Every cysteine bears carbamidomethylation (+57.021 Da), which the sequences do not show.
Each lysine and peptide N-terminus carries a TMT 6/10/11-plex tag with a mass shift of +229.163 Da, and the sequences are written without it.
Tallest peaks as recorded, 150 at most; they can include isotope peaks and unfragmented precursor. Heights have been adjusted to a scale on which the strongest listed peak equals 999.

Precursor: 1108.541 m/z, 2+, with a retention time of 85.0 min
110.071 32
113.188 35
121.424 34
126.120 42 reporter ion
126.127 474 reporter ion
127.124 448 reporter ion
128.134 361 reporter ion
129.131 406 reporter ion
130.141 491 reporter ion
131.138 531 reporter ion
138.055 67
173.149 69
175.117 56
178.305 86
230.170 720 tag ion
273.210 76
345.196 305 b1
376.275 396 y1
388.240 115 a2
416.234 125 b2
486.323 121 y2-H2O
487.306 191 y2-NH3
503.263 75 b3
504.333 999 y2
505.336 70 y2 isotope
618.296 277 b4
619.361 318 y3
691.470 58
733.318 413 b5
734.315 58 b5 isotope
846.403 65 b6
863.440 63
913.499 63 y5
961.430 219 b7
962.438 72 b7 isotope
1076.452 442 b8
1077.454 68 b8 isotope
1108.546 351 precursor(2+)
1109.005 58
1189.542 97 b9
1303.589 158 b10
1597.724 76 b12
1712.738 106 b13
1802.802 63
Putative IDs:
1) DASDDLDDLNFFN(deam)QK (prob. 99%)
Chemical formula: C91[13C]8H148N20[15N]2O35 | Backbone bonds with an ion: 13 of 14 | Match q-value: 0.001 | Neutral mass: 2215.067 Da | Order not fixed by the main ion series: none

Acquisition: Species listed for the study: Homo sapiens and Mus musculus. The study identifies ubiquitination substrates of the E3 ligase TRIM2 with ubiquitin-specific proximity labelling and TMT proteomics in transfected HEK293-T cells, maps TMEM106B ubiquitination sites and interactors, and profiles the full proteome of wild type versus TRIM2/TRIM3 double knockout mouse stem cell-derived neurons. Conditions of this sample: method: TMT isobaric labelling, high pH reversed-phase fractionation, nanoLC-MS/MS DDA; fraction: fraction 7. Proteolysis was carried out with trypsin. Fragmentation mode: HCD.